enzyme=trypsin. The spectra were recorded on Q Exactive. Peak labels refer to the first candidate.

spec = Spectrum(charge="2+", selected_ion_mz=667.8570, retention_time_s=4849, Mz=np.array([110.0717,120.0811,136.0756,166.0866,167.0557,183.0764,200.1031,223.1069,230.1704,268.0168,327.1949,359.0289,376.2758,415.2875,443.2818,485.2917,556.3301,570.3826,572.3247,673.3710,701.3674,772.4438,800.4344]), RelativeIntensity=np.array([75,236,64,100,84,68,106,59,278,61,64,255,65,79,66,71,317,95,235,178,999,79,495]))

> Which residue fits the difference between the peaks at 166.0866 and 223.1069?
The separation is 57.0203, consistent with glycine (G) at residue mass 57.0215.

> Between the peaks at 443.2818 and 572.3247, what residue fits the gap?
Difference 129.0429, in line with glutamate (E) (residue mass 129.0426).

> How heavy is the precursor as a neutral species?
1333.699 Da; that is (m/z − 1.00728) times 2.

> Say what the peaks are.
120.0811 immonium F | 166.0866 y1 | 200.1031 internal AQ | 223.1069 y2 | 230.1704 tag ion | 415.2875 a2 | 443.2818 b2 | 572.3247 b3 | 673.3710 a4 | 701.3674 b4 | 772.4438 a5 | 800.4344 b5

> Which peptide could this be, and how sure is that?
1. [TMT6plex]-NVEEVIAQGF: near certain

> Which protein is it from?
Large ribosomal subunit protein P2 (rplp2b, A7E2K4), residues 50 to 59.

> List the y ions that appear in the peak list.
y1 and y2.

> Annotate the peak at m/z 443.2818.
m/z: 443.2818 | Ion: b2 | Description: the first 2 residues (NV), charge 1+

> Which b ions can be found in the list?
b2, b3, b4 and b5.